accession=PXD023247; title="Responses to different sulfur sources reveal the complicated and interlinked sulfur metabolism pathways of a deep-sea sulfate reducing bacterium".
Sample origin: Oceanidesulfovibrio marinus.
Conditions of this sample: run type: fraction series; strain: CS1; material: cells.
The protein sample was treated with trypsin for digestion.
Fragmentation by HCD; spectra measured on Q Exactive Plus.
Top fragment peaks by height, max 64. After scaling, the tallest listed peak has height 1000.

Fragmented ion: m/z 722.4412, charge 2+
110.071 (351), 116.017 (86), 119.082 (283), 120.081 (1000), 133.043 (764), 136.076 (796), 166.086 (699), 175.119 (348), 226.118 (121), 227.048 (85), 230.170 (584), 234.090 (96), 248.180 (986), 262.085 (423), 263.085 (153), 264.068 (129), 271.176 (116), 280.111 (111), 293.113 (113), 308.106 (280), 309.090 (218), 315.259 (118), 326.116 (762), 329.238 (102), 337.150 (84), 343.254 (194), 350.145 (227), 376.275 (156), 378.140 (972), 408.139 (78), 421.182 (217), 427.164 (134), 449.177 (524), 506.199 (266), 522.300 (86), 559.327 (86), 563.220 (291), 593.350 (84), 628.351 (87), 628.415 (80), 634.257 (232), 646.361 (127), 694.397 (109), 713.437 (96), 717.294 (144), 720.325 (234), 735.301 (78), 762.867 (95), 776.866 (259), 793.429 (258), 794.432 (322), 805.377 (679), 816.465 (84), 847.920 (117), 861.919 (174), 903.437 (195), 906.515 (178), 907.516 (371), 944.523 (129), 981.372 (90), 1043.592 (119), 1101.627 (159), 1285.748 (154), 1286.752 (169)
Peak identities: y1 = 175.119, tag ion = 230.170, y2-NH3 = 271.176, a1 = 315.259, b1 = 343.254, y5 = 628.415, prec-H2O++ = 713.437, b6 = 816.465, b7 = 944.523, b8 = 1043.592, y10 = 1101.627
Top candidate: (tmt)-LGSTVEQVILR - probable, 90%
Mods: a TMT 6/10/11-plex tag on the N-terminus
Calculated mass: 1442.8660 Da
Precursor mass error: +1.3 ppm
Share of listed intensity explained: 12%
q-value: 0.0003
Order taken from the database: G2-E6